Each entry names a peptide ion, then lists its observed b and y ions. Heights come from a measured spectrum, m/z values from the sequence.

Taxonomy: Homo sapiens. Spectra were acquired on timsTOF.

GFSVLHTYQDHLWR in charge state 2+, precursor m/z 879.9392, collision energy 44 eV
```
292.13 (67) b3
391.20 (82) b4
504.28 (20) b5
611.34 (38) y4
641.34 (100) b6
742.39 (52) b7
854.43 (56) y6
1118.54 (59) y8
1285.60 (12) b11
```

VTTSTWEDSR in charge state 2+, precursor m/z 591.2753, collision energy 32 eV
```
262.15 (43) y2
506.22 (52) y4
692.30 (51) y5
793.35 (62) y6
805.37 (89) b7
880.38 (54) y7
981.43 (100) y8
1082.47 (42) y9
```

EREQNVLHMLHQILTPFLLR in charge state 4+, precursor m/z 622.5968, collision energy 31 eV
```
401.29 (55) y3
430.27 (59) y7^2
503.76 (70) b8^2
548.36 (43) y4
569.28 (64) b9^2
625.82 (58) b10^2
645.41 (100) y5
657.30 (49) b5
694.35 (51) b11^2
746.46 (81) y6
756.36 (48) b6
758.38 (57) b12^2
809.97 (55) y13^2
859.54 (45) y7
871.46 (45) b14^2
972.62 (7) y8
1137.55 (50) b9
```

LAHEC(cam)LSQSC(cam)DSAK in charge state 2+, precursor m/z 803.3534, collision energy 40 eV
```
305.18 (6) y3
322.19 (89) b3
451.23 (100) b4
580.24 (62) y5
611.26 (67) b5
724.34 (40) b6
811.38 (36) b7
882.36 (29) y8
939.44 (18) b8
995.45 (8) y9
1026.47 (45) b9
1155.48 (34) y10
1284.52 (29) y11
1459.59 (36) b13
```

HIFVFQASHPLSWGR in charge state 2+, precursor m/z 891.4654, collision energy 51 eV
```
418.22 (97) y3
618.34 (15) y5
715.39 (100) y6
939.48 (36) y8
1010.52 (30) y9
1067.54 (30) b9
1164.59 (37) b10
```

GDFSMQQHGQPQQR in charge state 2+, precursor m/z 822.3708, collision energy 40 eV
```
528.29 (75) y4
656.35 (89) y5
666.26 (75) b6
713.37 (28) y6
850.43 (53) y7
931.37 (14) b8
978.49 (56) y8
1106.54 (100) y9
1116.45 (88) b10
1341.56 (75) b12
```

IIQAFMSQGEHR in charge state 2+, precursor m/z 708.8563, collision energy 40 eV
```
312.18 (74) y2
355.23 (53) b3
426.27 (96) b4
498.24 (28) y4
626.30 (52) y5
713.33 (28) y6
844.37 (100) y7
991.44 (74) y8
1062.48 (28) y9
1190.54 (59) y10
```